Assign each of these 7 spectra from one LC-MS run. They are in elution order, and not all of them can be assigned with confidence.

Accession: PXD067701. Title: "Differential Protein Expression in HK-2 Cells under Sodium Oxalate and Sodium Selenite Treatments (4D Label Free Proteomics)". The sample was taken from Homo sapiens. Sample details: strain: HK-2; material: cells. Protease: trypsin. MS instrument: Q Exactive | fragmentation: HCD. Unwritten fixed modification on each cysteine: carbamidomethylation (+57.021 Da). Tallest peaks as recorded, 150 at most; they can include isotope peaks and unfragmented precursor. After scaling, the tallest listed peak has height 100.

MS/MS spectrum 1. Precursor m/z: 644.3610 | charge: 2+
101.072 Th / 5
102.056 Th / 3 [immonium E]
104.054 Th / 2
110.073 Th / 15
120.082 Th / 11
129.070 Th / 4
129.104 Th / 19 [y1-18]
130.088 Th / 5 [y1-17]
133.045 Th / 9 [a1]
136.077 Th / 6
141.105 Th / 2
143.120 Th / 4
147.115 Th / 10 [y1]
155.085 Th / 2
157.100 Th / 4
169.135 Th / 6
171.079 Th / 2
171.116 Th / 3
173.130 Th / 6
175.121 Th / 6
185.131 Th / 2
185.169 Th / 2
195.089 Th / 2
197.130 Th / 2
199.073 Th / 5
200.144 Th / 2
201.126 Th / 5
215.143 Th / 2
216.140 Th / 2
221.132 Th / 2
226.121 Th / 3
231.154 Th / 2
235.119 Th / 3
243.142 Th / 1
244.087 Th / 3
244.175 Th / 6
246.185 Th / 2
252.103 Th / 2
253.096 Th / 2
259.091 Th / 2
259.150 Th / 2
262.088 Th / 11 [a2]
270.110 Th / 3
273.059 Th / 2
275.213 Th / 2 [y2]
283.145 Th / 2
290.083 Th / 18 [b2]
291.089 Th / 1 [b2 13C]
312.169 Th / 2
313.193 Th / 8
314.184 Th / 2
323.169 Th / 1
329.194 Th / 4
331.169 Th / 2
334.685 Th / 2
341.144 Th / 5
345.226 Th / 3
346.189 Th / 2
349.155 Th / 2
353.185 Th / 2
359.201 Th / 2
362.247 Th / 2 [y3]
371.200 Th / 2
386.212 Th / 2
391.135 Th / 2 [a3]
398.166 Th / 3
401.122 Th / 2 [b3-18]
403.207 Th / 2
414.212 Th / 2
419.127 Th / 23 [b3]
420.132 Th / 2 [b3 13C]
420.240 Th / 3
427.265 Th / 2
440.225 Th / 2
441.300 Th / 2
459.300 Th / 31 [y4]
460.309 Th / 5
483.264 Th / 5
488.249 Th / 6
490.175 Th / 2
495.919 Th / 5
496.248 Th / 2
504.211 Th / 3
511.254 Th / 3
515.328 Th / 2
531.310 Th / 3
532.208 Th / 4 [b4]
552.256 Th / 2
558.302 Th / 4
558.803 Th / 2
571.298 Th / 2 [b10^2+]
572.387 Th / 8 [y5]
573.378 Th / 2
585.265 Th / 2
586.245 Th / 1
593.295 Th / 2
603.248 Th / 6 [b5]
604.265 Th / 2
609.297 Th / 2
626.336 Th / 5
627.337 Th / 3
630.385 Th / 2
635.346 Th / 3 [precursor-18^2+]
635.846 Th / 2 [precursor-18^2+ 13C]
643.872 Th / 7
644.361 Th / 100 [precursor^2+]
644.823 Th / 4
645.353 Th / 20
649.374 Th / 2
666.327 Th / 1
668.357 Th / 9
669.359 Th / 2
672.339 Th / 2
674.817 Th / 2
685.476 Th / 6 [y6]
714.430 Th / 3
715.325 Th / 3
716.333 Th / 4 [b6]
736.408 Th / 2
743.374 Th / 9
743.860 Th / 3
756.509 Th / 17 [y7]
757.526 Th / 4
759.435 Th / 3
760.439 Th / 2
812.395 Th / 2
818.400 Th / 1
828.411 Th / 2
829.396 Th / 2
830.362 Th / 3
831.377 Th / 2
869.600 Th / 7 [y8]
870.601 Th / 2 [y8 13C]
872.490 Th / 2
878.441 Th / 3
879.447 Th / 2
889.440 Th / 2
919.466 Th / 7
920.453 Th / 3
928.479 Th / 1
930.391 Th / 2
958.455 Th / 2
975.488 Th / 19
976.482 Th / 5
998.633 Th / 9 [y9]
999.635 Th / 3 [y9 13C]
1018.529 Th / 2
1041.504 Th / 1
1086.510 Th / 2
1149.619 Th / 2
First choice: CEEIAIIPSKK 0.99
Modified residues: only the fixed ones; Calculated mass: 1286.6904 Da; From protein: Small ribosomal subunit protein eS17 (RPS17, P08708); Location: 35-45

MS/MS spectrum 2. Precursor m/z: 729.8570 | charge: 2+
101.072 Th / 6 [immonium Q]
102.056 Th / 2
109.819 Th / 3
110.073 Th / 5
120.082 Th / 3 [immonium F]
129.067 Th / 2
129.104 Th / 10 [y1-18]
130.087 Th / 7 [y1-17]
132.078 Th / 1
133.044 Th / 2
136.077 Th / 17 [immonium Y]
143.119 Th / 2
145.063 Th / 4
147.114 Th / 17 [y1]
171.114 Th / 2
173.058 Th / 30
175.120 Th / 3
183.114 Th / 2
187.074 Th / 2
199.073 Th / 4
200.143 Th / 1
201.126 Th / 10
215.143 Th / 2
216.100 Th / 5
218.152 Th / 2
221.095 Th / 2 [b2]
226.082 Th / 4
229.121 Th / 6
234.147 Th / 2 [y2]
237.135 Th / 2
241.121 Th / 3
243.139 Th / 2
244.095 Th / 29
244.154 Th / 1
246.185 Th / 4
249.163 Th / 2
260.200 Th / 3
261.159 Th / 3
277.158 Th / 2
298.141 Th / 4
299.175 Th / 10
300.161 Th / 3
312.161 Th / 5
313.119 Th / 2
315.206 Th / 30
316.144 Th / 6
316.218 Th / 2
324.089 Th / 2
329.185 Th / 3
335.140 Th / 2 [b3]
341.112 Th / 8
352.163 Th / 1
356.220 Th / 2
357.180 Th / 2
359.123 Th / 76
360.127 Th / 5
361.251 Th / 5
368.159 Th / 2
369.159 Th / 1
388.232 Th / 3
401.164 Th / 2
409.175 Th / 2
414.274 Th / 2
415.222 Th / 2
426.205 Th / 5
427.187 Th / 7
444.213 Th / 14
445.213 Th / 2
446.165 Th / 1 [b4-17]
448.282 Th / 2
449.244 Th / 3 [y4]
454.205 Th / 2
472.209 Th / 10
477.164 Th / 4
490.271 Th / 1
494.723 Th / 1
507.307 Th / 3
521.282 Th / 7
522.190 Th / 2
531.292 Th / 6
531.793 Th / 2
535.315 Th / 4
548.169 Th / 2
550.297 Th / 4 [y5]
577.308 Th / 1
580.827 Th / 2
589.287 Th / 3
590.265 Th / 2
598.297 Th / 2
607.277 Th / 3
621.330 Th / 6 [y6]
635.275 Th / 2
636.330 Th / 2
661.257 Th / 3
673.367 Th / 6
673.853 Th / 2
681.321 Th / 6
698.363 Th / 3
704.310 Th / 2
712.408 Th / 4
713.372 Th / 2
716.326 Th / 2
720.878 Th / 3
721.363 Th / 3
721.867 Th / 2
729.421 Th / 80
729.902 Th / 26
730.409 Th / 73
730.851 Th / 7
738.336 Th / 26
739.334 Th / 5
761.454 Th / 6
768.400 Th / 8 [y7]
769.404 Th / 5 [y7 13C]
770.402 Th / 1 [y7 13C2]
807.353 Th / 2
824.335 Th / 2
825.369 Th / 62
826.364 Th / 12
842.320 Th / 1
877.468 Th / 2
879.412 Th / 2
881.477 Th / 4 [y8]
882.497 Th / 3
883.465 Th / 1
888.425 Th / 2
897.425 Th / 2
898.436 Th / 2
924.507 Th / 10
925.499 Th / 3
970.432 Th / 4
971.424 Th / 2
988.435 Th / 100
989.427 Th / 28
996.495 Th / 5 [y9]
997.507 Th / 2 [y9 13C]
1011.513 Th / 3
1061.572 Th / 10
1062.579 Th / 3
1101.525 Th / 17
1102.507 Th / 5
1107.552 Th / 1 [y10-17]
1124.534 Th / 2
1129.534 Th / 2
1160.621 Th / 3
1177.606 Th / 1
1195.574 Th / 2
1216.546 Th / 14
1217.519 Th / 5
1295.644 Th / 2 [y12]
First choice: YGNQDLFATSQSK 0.90
Modified residues: none; Calculated mass: 1457.6787 Da; From protein: E3 ubiquitin-protein ligase Itchy homolog (ITCH, Q96J02); Location: 420-432

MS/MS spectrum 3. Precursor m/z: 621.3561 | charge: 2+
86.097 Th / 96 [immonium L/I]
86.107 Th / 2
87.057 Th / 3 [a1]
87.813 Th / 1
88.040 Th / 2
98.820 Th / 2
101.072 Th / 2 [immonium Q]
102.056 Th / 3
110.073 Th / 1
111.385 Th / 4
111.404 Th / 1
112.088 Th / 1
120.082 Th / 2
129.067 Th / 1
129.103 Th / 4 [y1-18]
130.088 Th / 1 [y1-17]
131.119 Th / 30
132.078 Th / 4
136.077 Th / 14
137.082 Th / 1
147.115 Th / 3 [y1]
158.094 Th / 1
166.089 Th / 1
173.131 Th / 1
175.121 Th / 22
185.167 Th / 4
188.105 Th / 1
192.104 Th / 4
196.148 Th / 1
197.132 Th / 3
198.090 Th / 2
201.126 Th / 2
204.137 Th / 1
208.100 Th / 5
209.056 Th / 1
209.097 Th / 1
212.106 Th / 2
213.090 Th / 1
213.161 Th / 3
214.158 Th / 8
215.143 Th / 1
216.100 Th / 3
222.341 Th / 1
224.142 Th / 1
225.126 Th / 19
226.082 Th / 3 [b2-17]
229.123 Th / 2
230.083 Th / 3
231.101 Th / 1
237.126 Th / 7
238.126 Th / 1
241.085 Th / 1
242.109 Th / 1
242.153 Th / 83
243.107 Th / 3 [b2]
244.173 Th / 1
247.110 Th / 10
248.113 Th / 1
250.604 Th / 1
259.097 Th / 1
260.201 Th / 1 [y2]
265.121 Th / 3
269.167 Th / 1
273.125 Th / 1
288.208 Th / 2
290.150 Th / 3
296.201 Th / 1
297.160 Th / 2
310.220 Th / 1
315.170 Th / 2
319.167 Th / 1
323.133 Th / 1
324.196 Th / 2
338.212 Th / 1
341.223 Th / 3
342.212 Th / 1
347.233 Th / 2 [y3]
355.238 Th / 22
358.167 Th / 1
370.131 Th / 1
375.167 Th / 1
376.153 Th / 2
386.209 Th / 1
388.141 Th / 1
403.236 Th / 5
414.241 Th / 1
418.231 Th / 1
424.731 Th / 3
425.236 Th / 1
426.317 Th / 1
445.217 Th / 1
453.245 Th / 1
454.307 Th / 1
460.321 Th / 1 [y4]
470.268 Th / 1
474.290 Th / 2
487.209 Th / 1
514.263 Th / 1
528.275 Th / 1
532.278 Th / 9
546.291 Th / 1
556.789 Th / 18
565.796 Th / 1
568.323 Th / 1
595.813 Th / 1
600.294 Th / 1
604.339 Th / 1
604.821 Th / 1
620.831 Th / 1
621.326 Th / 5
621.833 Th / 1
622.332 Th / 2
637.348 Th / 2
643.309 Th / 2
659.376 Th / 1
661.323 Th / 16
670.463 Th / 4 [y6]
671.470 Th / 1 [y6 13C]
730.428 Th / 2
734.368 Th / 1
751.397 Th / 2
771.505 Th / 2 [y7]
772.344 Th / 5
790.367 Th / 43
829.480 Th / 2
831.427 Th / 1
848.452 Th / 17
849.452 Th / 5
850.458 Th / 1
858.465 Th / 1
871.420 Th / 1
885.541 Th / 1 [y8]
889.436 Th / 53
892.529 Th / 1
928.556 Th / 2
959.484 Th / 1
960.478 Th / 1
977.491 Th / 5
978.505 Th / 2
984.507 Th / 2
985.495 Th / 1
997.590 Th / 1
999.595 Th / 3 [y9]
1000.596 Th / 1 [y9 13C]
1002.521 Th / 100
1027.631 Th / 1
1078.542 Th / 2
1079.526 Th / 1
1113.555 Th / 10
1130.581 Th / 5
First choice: NQNNTPLLSLK 0.70 / none of these 0.30

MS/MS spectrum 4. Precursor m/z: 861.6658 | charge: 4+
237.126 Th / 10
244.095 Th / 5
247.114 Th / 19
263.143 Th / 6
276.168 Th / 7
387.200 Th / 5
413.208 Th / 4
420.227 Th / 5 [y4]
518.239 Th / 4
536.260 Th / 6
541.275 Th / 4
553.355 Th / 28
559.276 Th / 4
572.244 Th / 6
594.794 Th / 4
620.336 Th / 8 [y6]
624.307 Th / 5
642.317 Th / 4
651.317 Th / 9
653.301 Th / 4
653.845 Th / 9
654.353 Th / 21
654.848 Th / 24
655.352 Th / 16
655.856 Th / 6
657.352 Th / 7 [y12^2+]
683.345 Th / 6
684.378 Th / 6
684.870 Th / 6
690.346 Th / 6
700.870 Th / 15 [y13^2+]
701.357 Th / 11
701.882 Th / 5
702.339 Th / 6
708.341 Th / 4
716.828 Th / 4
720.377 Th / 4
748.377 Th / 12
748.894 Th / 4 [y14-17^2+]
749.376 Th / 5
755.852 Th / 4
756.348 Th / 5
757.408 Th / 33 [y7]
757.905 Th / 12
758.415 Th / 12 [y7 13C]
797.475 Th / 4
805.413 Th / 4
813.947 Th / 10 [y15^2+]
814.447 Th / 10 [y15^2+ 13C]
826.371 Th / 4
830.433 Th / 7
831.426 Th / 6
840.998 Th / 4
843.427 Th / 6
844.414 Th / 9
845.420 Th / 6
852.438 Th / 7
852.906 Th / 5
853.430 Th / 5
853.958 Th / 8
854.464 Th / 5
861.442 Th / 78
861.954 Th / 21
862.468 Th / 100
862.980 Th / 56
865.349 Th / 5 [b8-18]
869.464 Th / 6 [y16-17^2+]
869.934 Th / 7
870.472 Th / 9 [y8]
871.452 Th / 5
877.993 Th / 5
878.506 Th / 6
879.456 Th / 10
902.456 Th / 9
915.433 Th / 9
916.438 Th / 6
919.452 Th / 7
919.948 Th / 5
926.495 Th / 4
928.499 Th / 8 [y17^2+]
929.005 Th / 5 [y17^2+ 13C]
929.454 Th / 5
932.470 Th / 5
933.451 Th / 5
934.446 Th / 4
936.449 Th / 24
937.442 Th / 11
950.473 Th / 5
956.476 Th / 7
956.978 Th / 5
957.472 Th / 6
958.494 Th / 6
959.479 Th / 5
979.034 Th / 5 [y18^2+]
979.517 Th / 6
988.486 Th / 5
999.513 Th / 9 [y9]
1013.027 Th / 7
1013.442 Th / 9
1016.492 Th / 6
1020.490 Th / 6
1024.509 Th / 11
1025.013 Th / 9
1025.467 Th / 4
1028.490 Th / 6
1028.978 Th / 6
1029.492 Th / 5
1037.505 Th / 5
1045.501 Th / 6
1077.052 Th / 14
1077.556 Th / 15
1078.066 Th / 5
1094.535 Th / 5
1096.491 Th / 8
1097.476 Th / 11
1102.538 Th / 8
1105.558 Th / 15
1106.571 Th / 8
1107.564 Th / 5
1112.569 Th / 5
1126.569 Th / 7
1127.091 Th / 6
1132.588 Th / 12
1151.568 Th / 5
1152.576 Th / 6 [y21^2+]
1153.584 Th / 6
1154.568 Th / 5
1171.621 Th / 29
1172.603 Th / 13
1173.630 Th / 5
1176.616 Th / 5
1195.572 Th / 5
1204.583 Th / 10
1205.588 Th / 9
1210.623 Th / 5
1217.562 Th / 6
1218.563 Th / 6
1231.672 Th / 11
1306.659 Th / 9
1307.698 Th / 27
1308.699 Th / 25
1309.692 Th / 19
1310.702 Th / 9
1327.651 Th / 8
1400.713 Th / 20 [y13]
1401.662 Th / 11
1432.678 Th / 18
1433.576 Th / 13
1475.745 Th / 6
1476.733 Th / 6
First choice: IYCCGAGTAADTDMTTQLISSNLELHSLSTGR 0.90
Modified residues: only the fixed ones; Calculated mass: 3442.5803 Da; From protein: Proteasome subunit beta type-7 (PSMB7, Q99436); Location: 84-115

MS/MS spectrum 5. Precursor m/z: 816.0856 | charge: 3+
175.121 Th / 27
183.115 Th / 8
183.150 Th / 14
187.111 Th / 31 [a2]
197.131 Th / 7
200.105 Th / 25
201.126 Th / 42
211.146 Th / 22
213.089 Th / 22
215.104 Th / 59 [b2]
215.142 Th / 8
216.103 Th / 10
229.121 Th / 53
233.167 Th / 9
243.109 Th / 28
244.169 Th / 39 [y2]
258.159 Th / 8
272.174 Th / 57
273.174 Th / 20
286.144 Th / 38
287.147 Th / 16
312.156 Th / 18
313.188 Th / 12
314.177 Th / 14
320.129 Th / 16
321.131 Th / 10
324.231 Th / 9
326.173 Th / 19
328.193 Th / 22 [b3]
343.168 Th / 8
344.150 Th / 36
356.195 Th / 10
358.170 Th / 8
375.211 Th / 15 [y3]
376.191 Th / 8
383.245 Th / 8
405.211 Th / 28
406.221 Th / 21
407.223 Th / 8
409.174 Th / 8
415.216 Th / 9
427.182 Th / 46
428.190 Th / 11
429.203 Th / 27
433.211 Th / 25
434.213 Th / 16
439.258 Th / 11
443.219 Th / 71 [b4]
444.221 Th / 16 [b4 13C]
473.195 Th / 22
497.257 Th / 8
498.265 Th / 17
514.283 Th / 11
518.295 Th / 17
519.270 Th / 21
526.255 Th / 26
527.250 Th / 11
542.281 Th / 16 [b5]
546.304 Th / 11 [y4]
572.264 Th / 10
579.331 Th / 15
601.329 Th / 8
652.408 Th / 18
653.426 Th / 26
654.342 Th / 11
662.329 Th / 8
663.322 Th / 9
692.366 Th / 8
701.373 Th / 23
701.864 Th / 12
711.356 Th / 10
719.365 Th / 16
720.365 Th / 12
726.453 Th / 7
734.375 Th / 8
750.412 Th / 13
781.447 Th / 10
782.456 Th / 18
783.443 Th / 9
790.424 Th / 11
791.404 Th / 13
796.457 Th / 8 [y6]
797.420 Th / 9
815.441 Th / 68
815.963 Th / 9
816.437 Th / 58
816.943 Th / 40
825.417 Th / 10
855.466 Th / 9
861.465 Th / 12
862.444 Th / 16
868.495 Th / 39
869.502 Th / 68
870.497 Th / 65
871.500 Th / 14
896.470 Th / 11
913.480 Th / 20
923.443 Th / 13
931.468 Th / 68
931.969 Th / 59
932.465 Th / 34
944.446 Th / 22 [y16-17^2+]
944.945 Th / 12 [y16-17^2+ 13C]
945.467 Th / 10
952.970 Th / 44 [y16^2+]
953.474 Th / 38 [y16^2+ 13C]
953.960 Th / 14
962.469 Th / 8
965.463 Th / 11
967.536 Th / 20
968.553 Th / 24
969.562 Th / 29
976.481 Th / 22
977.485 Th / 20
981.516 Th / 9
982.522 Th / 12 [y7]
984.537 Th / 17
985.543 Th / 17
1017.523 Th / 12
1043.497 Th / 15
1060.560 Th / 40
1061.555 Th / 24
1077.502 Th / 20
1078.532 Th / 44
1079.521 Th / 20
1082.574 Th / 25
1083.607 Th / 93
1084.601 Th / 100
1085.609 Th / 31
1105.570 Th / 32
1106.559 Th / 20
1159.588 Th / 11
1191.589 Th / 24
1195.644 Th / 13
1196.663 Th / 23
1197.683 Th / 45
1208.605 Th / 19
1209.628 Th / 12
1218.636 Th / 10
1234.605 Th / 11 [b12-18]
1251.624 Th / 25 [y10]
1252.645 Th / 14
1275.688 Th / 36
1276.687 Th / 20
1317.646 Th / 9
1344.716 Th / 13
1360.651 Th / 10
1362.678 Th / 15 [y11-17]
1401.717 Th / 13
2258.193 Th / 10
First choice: VDIDVPDVDVQGPDWHLK(+43.01)MPK 0.40 / none of these 0.60

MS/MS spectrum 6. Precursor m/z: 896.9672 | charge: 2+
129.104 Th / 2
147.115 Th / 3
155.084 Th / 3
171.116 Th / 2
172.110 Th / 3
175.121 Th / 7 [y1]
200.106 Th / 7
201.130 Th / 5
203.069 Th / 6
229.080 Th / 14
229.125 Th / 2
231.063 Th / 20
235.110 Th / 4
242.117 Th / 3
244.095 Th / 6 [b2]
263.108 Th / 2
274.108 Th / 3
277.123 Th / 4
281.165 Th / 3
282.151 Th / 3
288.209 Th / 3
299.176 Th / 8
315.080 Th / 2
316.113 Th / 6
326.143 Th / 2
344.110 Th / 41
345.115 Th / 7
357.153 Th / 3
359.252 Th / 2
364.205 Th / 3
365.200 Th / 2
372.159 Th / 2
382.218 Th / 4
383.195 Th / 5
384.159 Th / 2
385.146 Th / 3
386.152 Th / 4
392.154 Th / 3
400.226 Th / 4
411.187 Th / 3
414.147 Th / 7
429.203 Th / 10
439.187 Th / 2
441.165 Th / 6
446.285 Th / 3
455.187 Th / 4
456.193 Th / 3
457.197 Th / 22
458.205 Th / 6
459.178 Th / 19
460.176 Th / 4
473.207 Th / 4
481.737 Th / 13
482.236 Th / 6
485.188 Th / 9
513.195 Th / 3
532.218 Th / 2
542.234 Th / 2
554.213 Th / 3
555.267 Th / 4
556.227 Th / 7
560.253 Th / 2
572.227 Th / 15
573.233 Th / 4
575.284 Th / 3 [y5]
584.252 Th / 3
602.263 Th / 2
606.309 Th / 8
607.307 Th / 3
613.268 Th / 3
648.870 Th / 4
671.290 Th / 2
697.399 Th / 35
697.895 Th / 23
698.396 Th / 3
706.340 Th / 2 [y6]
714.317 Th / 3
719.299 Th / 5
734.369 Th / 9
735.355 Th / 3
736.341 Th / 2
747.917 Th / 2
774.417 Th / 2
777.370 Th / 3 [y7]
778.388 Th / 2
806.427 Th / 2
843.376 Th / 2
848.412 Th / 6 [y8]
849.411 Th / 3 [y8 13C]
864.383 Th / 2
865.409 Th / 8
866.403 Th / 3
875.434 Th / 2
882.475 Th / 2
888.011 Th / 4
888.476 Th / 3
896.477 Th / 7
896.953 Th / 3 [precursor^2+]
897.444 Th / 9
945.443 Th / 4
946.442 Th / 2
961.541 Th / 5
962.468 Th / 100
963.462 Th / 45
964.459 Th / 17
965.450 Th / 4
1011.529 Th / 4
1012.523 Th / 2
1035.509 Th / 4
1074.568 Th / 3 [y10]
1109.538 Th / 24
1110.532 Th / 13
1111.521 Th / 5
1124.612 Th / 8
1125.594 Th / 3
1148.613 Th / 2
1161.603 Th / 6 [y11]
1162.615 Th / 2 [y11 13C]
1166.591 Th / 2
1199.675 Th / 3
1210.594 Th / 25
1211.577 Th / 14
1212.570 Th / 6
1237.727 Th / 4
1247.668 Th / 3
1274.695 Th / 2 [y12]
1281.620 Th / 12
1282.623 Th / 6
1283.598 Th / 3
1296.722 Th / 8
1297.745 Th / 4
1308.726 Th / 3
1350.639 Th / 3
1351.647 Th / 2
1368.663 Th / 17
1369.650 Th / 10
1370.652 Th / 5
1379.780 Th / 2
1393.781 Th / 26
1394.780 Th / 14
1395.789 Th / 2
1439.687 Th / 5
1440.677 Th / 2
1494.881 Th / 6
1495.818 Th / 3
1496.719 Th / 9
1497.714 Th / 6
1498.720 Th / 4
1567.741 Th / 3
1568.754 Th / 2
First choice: DQFQLSLLAAMGNTQR 0.60 / none of these 0.40

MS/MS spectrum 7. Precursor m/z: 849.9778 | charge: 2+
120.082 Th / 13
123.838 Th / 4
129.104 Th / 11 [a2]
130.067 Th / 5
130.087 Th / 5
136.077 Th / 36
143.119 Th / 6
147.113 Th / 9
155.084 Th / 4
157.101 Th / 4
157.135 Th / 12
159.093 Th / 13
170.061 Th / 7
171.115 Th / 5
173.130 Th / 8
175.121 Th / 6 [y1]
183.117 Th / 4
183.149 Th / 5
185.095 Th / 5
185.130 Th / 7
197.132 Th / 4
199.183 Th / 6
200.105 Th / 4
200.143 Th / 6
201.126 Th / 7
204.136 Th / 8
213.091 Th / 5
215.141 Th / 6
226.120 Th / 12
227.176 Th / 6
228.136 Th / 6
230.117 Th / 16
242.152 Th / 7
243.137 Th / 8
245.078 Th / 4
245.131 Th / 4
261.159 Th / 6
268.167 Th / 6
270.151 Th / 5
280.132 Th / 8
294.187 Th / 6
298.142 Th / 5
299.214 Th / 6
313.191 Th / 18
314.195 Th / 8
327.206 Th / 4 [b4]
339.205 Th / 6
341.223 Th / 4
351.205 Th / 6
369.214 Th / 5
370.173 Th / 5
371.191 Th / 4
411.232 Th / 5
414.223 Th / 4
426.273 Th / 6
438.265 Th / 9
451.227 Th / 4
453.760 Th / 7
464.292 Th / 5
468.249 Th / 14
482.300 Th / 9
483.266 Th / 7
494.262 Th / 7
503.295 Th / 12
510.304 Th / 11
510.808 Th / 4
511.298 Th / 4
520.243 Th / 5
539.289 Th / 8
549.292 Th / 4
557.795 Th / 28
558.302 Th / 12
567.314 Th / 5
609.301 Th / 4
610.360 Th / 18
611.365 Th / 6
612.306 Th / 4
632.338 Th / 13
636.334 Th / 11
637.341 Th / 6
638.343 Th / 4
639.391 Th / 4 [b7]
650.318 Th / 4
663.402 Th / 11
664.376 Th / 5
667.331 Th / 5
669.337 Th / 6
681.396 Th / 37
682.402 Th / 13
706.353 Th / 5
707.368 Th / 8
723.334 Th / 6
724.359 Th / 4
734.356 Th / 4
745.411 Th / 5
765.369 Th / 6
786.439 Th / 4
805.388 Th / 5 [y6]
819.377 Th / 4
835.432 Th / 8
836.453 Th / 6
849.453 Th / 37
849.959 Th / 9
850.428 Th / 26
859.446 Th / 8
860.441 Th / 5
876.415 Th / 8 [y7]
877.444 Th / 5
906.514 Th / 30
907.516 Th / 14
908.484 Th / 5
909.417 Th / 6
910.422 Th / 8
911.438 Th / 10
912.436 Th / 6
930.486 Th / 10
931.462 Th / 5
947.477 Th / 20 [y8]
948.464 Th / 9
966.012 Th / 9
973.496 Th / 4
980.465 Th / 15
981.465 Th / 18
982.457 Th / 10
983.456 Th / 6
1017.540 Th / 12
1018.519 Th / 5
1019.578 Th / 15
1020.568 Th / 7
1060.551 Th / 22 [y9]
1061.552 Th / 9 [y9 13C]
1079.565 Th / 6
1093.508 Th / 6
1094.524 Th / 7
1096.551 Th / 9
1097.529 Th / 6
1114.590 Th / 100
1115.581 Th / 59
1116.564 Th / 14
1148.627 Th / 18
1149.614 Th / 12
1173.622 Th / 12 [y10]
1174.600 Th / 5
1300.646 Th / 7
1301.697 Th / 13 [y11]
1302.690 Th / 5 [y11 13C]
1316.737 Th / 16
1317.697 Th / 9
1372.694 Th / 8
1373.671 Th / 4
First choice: VGGIAQIIAAQEEMLR 0.85 / none of these 0.15
Modified residues: none; Calculated mass: 1697.9134 Da; From protein: Talin-1 (TLN1, Q9Y490); Location: 2495-2510